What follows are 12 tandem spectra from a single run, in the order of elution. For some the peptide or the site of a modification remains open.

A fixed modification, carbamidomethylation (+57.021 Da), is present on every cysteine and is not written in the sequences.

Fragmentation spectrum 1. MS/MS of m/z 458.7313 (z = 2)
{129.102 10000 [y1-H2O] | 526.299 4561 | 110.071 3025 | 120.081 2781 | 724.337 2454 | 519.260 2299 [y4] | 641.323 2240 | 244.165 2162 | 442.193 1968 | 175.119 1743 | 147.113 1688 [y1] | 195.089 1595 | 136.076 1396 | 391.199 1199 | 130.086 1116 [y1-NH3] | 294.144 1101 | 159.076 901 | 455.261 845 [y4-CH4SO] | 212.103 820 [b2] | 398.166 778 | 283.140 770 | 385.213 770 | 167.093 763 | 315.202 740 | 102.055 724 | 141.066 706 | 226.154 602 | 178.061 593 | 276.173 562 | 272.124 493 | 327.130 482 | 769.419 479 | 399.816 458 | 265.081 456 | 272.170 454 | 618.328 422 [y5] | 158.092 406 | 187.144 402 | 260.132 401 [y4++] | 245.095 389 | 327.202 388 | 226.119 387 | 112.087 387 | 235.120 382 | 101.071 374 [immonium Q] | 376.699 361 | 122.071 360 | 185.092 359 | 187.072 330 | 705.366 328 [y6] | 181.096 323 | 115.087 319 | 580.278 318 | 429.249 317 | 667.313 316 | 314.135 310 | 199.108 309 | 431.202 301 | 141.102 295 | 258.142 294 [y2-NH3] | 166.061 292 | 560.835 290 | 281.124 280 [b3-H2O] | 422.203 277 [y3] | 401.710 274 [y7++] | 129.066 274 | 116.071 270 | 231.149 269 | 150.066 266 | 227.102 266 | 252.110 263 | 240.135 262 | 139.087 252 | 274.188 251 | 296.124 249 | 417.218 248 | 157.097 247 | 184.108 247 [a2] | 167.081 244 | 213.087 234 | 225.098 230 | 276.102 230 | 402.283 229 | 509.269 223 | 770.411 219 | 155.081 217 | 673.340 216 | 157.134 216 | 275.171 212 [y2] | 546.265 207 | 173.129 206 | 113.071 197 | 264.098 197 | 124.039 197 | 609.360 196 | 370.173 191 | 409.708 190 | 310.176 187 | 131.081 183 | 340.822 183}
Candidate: NPSVPM[+15.9949]QK
Est. probability: 90%
Not ruled out: none close
Chemical formula: C38H65N11O13S; Calculated monoisotopic mass: 915.4484 Da; Error: -0.4 ppm; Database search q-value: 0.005; Protein: Glycylpeptide N-tetradecanoyltransferase 2 (NMT2, O60551); Species: Homo sapiens
Likely co-fragmented peptide: FKDPNAPK [z=2] - y2 244.165, b2 276.173, y3 315.202, b3 391.199, y4 429.249, y5 526.299, y6 641.323, y7 769.419

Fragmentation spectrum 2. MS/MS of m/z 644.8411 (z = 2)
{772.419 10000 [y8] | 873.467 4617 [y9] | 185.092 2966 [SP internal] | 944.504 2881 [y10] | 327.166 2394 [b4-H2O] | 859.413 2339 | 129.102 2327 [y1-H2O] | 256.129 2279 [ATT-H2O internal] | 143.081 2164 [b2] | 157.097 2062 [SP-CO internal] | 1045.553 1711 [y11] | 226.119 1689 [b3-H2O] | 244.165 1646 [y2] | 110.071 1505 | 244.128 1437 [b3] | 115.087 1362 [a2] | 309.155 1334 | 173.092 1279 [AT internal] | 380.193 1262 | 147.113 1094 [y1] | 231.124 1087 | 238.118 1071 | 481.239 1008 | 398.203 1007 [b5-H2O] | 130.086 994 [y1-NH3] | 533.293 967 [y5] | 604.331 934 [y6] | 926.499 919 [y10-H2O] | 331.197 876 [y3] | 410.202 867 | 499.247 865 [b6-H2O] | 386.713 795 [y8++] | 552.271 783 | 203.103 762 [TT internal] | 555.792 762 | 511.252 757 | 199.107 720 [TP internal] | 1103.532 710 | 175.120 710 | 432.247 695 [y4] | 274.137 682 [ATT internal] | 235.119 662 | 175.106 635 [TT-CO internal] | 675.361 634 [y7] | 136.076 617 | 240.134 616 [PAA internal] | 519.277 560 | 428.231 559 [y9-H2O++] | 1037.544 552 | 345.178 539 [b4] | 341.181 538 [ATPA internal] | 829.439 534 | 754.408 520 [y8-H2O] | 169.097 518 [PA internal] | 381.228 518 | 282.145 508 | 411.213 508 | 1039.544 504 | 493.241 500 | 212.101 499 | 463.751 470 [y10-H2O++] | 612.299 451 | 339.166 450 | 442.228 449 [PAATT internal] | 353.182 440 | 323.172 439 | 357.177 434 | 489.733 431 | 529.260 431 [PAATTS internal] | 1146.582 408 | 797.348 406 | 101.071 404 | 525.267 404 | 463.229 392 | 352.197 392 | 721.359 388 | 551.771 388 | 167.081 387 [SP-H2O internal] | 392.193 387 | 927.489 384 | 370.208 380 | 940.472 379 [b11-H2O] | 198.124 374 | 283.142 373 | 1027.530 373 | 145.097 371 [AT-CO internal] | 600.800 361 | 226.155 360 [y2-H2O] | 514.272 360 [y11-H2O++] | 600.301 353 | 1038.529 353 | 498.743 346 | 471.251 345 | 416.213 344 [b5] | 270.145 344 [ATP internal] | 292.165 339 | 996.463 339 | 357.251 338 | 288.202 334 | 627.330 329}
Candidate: AATTATPAATTSPK
Est. probability: 99%
Not ruled out: none close
Chemical formula: C54H93N15O21; Calculated monoisotopic mass: 1287.6670 Da; Error: +0.5 ppm; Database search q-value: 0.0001; Protein: Ras-responsive element-binding protein 1 (RREB1, Q92766); Species: Homo sapiens

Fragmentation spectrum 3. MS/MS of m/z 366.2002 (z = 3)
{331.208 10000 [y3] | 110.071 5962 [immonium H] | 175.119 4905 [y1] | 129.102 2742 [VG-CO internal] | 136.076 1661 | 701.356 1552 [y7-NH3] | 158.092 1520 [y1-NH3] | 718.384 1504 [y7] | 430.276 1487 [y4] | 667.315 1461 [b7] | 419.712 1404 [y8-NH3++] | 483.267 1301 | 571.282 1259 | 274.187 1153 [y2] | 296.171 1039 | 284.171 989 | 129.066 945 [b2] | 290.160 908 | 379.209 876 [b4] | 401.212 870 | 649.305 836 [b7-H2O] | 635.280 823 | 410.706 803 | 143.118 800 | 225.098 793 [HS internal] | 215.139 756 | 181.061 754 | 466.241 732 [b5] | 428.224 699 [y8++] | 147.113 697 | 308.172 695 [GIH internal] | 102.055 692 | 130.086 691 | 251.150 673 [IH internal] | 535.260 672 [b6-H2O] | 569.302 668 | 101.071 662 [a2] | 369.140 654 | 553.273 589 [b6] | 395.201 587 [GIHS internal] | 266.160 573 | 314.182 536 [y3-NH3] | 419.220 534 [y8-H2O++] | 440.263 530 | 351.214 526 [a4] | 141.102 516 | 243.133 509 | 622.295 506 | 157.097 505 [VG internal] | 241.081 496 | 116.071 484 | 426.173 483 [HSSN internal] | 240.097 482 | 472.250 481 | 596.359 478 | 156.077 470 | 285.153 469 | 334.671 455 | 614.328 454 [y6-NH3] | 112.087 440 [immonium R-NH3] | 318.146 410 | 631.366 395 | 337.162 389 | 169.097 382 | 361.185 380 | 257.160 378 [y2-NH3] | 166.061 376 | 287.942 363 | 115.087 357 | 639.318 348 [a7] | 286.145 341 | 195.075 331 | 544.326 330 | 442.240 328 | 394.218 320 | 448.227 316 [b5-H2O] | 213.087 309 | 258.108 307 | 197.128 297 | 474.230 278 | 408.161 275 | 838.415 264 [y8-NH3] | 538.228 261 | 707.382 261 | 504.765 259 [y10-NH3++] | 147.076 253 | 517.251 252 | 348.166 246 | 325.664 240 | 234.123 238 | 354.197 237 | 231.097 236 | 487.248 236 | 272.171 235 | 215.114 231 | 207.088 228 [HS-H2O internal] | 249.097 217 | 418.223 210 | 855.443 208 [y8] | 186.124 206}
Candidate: AGIHSSNVGVR
Est. probability: 99%
Not ruled out: none close
Chemical formula: C45H77N17O15; Calculated monoisotopic mass: 1095.5785 Da; Error: +0.2 ppm; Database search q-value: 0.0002; Protein: HEAT repeat-containing protein 3 (HEATR3, Q7Z4Q2); Species: Homo sapiens

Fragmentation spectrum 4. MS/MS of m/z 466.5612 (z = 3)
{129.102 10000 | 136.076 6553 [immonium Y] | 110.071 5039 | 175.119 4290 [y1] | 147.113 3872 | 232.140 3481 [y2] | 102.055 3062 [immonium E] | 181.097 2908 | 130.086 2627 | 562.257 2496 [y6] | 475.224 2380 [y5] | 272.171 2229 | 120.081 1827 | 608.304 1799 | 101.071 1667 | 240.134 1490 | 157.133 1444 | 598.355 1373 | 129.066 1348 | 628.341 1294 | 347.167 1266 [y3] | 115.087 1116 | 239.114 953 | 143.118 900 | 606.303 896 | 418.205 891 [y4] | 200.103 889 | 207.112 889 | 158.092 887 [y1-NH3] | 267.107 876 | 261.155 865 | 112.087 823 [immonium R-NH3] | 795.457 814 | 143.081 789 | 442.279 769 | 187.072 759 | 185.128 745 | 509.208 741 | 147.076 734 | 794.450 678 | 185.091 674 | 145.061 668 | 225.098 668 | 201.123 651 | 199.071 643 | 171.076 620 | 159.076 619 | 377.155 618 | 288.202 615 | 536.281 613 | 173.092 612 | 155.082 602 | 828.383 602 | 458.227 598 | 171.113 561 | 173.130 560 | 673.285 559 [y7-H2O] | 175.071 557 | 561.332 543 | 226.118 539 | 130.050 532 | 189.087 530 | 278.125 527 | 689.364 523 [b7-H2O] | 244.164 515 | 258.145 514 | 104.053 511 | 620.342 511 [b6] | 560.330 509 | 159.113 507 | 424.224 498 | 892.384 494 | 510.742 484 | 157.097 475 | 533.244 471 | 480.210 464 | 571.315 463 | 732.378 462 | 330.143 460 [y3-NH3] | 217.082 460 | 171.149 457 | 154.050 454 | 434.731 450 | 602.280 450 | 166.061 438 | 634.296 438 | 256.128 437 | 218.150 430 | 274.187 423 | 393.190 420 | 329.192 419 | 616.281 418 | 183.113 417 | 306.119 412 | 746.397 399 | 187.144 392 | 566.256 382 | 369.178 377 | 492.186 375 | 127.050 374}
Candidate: KLAYSGSESGADGR
Est. probability: 99%
Not ruled out: none close
Chemical formula: C57H92N18O23; Calculated monoisotopic mass: 1396.6583 Da; Error: +2.5 ppm; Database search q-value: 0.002; Protein: Uncharacterized protein KIAA0930 (KIAA0930, Q6ICG6); Species: Homo sapiens

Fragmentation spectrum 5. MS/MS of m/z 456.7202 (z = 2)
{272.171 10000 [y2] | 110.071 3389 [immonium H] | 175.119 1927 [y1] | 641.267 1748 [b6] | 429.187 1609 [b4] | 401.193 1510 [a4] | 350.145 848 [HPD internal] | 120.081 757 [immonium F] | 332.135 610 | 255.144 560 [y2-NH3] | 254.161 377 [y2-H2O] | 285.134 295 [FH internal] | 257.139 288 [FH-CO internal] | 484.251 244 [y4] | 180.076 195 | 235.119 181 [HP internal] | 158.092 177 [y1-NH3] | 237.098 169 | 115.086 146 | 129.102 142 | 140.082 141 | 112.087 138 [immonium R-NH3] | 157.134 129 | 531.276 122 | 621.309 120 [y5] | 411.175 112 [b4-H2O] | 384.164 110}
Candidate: SGFHPDPR
Est. probability: 99%
Not ruled out: none close
Chemical formula: C40H57N13O12; Calculated monoisotopic mass: 911.4250 Da; Error: +1.0 ppm; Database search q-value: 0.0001; Protein: Putative lipid scramblase CLPTM1 (CLPTM1, O96005); Species: Homo sapiens

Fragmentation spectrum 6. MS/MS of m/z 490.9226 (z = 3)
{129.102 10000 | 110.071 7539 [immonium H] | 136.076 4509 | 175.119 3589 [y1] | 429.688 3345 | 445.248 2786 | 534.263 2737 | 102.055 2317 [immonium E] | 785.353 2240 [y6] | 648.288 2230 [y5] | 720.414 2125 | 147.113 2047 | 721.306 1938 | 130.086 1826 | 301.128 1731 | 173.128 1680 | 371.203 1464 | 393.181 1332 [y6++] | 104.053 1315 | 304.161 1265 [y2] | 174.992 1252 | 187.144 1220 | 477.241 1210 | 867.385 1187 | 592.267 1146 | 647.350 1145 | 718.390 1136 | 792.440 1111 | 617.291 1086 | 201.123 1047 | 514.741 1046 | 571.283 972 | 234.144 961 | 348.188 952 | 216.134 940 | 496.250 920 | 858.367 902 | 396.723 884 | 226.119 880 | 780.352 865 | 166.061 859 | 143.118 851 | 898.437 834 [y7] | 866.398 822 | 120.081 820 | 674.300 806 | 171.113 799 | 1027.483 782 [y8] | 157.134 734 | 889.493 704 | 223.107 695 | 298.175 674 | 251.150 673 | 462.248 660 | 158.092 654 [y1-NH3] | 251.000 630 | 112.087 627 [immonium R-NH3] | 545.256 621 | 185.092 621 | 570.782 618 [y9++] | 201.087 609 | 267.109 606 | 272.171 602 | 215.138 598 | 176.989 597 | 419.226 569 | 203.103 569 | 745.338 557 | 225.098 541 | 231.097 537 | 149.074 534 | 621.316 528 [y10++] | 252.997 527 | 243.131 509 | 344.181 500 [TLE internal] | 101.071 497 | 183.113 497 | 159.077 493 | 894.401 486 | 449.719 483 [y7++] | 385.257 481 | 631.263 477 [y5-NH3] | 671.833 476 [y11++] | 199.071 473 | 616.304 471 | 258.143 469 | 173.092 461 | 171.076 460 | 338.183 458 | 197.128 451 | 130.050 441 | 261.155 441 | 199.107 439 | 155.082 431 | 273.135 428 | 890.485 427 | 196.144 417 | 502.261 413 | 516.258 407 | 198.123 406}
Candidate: KTTLEIHNTEER
Est. probability: 99%
Not ruled out: none close
Chemical formula: C61H103N19O23; Calculated monoisotopic mass: 1469.7474 Da; Error: -1.0 ppm; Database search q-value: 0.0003; Protein: Tyrosine-protein phosphatase non-receptor type 9 (PTPN9, P43378); Species: Homo sapiens

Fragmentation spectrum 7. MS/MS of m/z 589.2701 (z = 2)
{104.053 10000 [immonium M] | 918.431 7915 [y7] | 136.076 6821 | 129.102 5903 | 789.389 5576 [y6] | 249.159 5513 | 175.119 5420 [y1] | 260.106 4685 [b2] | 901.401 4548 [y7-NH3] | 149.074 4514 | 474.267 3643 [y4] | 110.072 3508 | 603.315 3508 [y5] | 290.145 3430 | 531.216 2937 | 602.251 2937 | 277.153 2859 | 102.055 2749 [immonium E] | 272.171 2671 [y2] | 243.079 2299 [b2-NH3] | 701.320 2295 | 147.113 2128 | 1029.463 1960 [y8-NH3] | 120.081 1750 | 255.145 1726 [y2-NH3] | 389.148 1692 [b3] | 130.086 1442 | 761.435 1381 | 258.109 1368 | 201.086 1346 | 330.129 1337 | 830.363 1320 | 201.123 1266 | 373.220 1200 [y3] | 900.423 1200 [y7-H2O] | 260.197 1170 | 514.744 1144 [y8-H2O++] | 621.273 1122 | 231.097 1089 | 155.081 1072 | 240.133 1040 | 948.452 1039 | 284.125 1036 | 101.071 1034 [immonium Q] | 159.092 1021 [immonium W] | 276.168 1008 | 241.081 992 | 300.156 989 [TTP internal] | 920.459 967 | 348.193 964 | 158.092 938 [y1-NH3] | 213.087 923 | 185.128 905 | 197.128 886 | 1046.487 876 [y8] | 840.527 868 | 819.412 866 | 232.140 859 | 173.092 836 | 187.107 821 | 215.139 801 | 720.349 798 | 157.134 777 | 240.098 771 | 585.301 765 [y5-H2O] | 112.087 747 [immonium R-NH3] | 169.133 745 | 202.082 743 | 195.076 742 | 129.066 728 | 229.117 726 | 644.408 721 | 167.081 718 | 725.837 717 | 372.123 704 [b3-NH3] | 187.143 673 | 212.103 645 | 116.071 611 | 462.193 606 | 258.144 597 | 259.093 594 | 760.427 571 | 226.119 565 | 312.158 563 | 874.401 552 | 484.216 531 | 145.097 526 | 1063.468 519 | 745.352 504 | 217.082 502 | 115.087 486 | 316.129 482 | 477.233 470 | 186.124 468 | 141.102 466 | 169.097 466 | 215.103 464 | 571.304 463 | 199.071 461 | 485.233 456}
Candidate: MQEWETTPR
Est. probability: 99%
Not ruled out: none close
Chemical formula: C50H76N14O17S; Calculated monoisotopic mass: 1176.5234 Da; Error: +1.9 ppm; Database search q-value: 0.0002; Protein: FYVE, RhoGEF and PH domain-containing protein 4 (FGD4, Q96M96); Species: Homo sapiens

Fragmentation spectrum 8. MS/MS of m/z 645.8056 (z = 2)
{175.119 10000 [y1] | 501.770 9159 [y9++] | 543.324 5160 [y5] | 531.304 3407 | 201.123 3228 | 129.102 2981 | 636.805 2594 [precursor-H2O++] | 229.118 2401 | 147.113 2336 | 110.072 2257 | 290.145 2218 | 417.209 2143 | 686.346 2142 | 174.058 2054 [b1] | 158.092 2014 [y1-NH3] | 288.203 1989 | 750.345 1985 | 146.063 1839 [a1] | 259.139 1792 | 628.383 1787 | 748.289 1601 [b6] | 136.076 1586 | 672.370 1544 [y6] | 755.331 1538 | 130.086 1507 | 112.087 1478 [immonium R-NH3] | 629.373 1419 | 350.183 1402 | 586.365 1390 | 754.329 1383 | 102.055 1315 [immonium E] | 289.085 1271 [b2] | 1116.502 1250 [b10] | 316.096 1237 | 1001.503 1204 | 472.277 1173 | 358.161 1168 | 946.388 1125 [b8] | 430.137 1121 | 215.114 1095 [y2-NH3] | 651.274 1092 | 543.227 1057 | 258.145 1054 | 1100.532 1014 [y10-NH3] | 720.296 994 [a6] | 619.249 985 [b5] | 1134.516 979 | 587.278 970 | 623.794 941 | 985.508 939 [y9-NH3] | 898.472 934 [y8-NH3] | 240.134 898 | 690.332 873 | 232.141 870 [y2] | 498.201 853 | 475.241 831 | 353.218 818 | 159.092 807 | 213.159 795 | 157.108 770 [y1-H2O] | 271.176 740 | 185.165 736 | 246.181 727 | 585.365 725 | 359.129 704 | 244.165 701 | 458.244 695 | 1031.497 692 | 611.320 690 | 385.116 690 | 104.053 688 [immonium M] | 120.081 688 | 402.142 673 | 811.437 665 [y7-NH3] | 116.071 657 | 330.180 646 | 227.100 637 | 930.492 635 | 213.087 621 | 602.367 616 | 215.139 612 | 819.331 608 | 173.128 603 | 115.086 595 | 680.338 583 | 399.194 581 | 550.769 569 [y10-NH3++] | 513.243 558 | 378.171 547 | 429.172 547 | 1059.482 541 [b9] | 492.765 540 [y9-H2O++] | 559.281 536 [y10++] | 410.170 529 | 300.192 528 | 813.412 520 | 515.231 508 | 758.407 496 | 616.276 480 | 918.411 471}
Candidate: [+42.0106]-MDSSREPTLGR
Est. probability: 90%
Not ruled out: none close
Chemical formula: C51H87N17O20S; Calculated monoisotopic mass: 1289.6034 Da; Error: -5.2 ppm; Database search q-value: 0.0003; Protein: Secretagogin (SCGN, O76038); Species: Homo sapiens

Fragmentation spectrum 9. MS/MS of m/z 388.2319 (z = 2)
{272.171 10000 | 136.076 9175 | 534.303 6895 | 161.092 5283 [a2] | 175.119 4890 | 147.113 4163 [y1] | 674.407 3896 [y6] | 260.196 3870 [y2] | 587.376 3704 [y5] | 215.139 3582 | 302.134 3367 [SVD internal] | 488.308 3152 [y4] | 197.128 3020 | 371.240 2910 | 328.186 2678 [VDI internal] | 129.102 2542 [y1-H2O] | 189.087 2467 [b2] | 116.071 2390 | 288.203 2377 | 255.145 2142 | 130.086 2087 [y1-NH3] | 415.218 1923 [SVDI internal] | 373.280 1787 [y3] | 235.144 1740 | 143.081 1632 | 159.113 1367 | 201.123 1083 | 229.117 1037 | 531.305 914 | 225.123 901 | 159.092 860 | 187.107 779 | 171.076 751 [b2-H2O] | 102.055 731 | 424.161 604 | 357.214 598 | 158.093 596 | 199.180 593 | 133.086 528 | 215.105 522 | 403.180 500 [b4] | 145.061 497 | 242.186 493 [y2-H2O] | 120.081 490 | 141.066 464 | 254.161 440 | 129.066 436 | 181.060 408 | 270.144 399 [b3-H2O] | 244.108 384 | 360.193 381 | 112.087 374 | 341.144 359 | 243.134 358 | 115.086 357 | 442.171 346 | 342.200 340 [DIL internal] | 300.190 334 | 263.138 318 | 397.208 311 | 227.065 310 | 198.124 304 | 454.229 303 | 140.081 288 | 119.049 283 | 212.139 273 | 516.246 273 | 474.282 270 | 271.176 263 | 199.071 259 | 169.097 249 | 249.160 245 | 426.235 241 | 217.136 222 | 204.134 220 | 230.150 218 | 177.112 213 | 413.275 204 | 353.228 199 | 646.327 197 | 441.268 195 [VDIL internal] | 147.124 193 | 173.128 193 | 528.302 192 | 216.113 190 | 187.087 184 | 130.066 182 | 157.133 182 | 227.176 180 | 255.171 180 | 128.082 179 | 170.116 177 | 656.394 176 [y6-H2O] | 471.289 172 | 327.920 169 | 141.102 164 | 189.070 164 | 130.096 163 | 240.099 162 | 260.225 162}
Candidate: TSVDILK
Est. probability: 70%
Not ruled out: TSVDIIK, 30%
Leucine and isoleucine cannot be told apart here.

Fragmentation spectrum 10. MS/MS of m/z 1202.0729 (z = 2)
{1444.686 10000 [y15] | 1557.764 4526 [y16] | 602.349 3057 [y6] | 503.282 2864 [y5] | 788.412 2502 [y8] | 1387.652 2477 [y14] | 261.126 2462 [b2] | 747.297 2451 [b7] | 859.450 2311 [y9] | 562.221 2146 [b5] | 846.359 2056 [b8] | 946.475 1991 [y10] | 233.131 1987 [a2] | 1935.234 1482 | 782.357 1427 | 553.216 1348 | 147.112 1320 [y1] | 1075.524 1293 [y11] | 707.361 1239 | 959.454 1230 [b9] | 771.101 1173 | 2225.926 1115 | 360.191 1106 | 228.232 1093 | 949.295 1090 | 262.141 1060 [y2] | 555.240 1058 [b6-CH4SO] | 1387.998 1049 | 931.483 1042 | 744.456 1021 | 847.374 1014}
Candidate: M[+15.9949]LGEDGQVIGPSQESAGEVGALDK
Est. probability: 99%
Not ruled out: none close
Chemical formula: C99H163N27O40S; Calculated monoisotopic mass: 2402.1271 Da; Error: +1.7 ppm; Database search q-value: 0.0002; Protein: Cullin-7 (CUL7, Q14999); Species: Homo sapiens

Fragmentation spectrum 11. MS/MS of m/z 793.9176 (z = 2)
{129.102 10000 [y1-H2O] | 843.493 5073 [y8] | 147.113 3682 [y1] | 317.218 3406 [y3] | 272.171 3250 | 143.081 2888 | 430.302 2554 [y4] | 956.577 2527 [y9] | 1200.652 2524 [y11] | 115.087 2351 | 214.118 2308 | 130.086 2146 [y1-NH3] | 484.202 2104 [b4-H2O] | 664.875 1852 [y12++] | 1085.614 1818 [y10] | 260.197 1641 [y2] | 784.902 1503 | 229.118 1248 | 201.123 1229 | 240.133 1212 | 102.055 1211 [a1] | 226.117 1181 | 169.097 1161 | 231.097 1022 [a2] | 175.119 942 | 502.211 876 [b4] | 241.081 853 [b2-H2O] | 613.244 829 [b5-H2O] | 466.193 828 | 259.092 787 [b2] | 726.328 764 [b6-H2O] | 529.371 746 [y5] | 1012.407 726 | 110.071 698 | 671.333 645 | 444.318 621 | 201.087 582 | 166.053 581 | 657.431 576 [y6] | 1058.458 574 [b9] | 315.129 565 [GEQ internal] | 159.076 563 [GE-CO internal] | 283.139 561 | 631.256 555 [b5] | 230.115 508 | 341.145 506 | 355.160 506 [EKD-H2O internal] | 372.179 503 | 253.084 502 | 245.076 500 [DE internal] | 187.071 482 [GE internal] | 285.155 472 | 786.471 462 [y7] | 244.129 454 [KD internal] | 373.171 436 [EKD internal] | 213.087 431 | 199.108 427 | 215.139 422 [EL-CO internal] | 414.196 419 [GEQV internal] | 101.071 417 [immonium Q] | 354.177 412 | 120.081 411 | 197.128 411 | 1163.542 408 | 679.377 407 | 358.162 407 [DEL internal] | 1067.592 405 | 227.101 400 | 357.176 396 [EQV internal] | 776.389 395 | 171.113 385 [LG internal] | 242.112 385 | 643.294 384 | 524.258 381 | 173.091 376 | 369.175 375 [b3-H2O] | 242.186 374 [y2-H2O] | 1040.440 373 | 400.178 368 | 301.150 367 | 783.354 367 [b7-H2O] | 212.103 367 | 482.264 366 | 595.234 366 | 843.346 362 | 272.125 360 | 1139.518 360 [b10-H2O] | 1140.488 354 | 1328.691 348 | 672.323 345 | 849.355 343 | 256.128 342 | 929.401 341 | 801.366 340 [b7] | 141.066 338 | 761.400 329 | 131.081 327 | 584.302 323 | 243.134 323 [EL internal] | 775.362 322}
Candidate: EEKDELGEQVLGLK
Est. probability: 99%
Not ruled out: none close
Chemical formula: C68H115N17O26; Calculated monoisotopic mass: 1585.8199 Da; Error: +0.5 ppm; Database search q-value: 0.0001; Protein: E3 ubiquitin-protein ligase BRE1B (RNF40, O75150); Species: Homo sapiens

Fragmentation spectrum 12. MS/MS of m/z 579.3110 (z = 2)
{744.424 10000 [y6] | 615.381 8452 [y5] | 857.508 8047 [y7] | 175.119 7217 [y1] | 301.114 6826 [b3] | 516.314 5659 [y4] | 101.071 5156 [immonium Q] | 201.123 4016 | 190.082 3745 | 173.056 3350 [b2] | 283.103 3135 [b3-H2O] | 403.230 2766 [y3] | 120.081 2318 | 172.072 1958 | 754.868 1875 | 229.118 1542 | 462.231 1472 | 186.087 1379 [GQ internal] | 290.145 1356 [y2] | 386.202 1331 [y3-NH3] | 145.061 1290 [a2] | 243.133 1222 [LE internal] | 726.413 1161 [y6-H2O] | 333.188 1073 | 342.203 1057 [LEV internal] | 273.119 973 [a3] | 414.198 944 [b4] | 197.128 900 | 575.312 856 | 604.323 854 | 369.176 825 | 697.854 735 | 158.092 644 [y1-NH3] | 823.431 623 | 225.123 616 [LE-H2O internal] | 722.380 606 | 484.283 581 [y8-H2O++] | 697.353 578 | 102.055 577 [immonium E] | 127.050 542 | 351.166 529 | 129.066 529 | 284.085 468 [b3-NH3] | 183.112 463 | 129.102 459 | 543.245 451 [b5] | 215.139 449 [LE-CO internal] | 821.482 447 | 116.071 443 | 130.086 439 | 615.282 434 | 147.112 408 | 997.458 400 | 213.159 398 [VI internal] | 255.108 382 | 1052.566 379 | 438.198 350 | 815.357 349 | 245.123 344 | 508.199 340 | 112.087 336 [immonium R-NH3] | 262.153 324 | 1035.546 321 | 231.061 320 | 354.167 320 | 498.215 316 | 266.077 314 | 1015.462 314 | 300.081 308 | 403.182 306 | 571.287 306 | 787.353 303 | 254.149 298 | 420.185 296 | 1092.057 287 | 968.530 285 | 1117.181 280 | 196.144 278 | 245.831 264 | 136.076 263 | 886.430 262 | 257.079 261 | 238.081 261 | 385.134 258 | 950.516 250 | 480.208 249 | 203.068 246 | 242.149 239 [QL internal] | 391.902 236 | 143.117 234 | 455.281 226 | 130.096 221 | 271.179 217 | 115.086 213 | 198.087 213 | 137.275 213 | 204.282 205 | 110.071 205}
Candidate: DGQLEVILDR
Est. probability: 99%
Not ruled out: none close
Chemical formula: C49H84N14O18; Calculated monoisotopic mass: 1156.6088 Da; Error: -1.2 ppm; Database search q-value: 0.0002; Protein: Alpha-mannosidase 2x (MAN2A2, P49641); Species: Homo sapiens
Likely co-fragmented peptide: DLDADREVTFLEASR [z=3] - b2 229.118, y2 262.153, y3 333.188, y4 462.231, y5 575.312, y6 722.380, b7 815.357, y7 823.431, b9 1015.462

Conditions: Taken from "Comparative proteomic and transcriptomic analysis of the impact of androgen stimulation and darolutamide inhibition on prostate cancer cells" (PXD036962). Organism: Homo sapiens. Sample details: strain: VCaP; material: prostate cancer cell line. Proteins were subjected to digestion with trypsin. Acquired on Q Exactive Plus with HCD.